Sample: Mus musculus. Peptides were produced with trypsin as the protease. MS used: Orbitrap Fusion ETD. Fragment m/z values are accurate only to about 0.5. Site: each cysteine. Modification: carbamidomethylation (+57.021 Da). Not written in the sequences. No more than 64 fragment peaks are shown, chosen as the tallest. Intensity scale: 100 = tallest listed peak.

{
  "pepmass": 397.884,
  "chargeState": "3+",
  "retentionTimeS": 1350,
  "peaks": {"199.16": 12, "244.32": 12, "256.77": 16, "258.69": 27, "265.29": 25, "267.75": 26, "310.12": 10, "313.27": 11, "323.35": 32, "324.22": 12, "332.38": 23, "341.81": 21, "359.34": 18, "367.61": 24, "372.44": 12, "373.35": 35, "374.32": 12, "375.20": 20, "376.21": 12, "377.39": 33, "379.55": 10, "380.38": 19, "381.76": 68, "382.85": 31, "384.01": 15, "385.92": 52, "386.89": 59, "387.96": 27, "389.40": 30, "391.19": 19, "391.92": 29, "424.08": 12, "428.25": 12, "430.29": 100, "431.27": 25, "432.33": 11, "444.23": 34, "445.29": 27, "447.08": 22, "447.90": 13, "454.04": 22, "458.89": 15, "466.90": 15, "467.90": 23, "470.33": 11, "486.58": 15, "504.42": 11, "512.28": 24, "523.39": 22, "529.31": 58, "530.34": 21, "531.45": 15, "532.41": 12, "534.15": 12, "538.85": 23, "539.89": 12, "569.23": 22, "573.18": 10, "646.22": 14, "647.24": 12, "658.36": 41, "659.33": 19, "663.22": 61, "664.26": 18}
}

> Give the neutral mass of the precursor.
Neutral mass: 1190.630 Da; formula: (m/z − 1.00728) × 3.

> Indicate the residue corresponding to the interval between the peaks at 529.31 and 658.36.
For a gap of 129.05, the match is glutamate (E), with residue mass 129.04.

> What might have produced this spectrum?
KGCTSEVGLLK
Confidence: 0.99
Lower-ranked matches: none

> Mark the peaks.
y4+ = 430.29, b7++ = 381.76, b6+ = 663.22, y5+ = 529.31, y6+ = 658.36, y7++ or y3+ = 373.35, b5++ = 267.75, y5++ = 265.29, y4+ isotope = 431.27, b6++ = 332.38, b4+ = 447.08, b10++ or y10-H2O++ = 523.39, y5+ isotope = 530.34, y6+ isotope = 659.33, b6+ isotope = 664.26, b9++ = 466.90, b5+ = 534.15